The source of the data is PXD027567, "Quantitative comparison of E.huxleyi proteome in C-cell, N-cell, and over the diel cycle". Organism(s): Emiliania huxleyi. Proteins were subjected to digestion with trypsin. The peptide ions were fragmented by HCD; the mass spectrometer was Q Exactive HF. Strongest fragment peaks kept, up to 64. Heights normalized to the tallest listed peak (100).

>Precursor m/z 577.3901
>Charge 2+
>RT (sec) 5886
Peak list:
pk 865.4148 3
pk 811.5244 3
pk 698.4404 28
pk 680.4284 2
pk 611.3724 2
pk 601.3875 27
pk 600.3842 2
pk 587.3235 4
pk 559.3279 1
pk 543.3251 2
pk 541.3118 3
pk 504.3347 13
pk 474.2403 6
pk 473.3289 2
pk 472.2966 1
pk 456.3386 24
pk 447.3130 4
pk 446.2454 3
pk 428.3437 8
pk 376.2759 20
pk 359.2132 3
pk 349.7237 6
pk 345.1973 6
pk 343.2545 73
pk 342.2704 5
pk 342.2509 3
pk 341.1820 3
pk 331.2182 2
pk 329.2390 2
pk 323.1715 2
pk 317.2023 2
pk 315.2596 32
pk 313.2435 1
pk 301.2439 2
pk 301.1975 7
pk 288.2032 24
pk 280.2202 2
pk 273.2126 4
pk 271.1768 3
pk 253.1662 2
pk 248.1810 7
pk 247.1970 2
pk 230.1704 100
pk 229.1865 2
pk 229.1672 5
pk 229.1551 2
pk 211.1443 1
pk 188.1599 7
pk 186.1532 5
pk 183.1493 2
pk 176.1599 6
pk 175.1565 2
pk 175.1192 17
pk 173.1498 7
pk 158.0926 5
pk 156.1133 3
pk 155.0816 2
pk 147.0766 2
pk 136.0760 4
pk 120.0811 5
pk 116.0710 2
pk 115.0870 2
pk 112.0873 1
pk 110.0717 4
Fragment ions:
- 155.0816: int(PG)
- 183.1493: int(LP-CO)
- 211.1443: int(LP)
- 230.1704: cleaved tag
- 301.1975: y4++
- 315.2596: a1
- 323.1715: int(PPGA)
- 343.2545: b1
- 349.7237: y5++
- 376.2759: y1
- 428.3437: a2
- 447.3130: y2
- 456.3386: b2
- 504.3347: y3
- 601.3875: y4
- 698.4404: y5
- 811.5244: y6
Possible identities:
1. [+229.1629]-LLPPGAK[+229.1629] | firm
Modifications: a TMT 6/10/11-plex tag on the N-terminus and a TMT 6/10/11-plex tag on K7
Precursor error: +1.8 ppm
Explained intensity: 66%
Taxon: Emiliania huxleyi
Neutral mass: 1152.766 Da